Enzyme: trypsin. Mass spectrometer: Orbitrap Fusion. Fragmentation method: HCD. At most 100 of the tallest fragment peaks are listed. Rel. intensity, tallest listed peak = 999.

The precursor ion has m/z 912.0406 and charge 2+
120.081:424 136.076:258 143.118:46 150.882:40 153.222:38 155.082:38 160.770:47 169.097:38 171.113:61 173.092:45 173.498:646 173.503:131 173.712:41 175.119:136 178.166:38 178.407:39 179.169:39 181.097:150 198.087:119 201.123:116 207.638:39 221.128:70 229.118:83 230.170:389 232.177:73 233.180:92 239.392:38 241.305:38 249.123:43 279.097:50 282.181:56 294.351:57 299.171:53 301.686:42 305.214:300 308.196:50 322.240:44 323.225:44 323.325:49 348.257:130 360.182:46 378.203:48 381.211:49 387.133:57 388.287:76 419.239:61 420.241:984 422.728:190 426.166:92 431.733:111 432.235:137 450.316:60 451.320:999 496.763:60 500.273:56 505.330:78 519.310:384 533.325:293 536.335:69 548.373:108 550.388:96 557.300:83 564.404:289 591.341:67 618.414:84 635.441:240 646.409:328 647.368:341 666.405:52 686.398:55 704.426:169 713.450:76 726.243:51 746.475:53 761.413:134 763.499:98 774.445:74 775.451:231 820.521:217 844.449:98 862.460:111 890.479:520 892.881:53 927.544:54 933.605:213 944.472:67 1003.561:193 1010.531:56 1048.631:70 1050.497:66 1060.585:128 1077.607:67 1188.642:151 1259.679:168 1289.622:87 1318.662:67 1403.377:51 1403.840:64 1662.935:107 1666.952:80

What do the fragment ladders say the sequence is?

The precursor ion (m/z 912.0406, charge 2+) has a neutral mass of 1822.067 Da.

y series (read from the C-terminus; start 19.018, water plus a proton):
y1 451.320: +432.302 = K(+304.21)
y2 564.404: +113.084 = L/I
y3 635.441: +71.037 = A
y4 763.499: +128.058 = Q
y5 820.521: +57.022 = G
y6 933.605: +113.084 = L/I
y7 1048.631: +115.026 = D
y(n) 1403.840: +355.209 = an unassigned stretch
Taking the last y ion from MH+ leaves 419.23 = D with the terminal +304.21

Start at 1.007 (a proton) and follow the b series from the N-terminus:
b1 420.241: +419.234 = D with the terminal +304.21
b2 533.325: +113.084 = L/I
b3 646.409: +113.084 = L/I
b4 775.451: +129.042 = E
b5 890.479: +115.028 = D
b6 1003.561: +113.082 = L/I
b7 1060.585: +57.024 = G
b8 1188.642: +128.057 = Q
b9 1259.679: +71.037 = A
The gap from the last b ion to the whole peptide (MH+, less water) is 545.38, which corresponds to maybe K(+304.21) + L/I; order not shown

Match = [+304.2071]-DLLEDLGQALK[+304.2071], mass (calc.) = 1822.070 Da. These steps cannot tell L from I.

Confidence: very strong, 99%
Peak labels: LG-CO internal (143.12), LG internal (171.11), DL-CO internal (201.12), DL internal (229.12), LGQ internal (299.17), intact tag (305.21), b1 (420.24), y1 (451.32), a2 (505.33), b2 (533.33), y2 (564.40), a3 (618.41), y3 (635.44), b3 (646.41), y4-NH3 (746.48), y4 (763.50), b4 (775.45), y5 (820.52), b5 (890.48), y6 (933.61), b6 (1003.56), y7 (1048.63), b7 (1060.59), b8 (1188.64), b9 (1259.68), y10 (1403.84)